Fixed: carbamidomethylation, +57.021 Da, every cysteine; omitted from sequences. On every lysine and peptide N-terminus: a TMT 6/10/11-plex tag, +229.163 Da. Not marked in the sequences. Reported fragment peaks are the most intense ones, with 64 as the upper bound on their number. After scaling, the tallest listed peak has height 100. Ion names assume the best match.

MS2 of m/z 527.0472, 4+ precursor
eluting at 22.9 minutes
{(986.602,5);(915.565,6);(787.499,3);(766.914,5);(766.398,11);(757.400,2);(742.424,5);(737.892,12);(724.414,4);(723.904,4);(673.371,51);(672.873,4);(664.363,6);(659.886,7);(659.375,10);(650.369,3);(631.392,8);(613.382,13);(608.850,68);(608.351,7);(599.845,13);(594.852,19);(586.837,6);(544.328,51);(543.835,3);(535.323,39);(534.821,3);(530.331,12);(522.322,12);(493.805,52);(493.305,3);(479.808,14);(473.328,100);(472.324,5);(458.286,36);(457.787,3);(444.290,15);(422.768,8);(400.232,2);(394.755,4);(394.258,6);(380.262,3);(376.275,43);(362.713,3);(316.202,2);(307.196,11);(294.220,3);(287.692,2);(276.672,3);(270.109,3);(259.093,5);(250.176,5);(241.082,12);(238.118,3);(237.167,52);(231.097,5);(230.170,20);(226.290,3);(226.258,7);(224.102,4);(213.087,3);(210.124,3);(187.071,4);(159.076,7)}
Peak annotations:
* 376.28 = y1
* 473.33 = y2
* 237.17 = y2++
* 287.69 = y3++
* 631.39 = y4
* 316.20 = y4++
* 294.22 = b1++
* 787.50 = b3
* 394.26 = b3++
* 422.77 = b4++
* 915.57 = b5
* 458.29 = b5++
* 986.60 = b6
* 493.81 = b6++
* 544.33 = b7++
* 608.85 = b8++
* 673.37 = b9++
* 737.89 = b10++
* 766.40 = b11++
* 613.38 = y4-H2O
* 307.20 = y4-H2O++
* 742.42 = y5-H2O
* 535.32 = b7-H2O++
* 599.85 = b8-H2O++
* 664.36 = b9-H2O++
* 757.40 = b11-H2O++
* 159.08 = internal GT
* 187.07 = internal EG
* 213.09 = internal TE-H2O
* 231.10 = internal TE
* 241.08 = internal EE-H2O
* 259.09 = internal EE
* 230.17 = cleaved tag
Putative IDs:
  KAEGAATEEEGTPK	secure
Modified residues: only the fixed ones
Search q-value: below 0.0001
Organism: Homo sapiens
Order taken from the database: A2-E3

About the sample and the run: The sample was obtained from Homo sapiens. Digest: trypsin. Instrument: Orbitrap Fusion, HCD.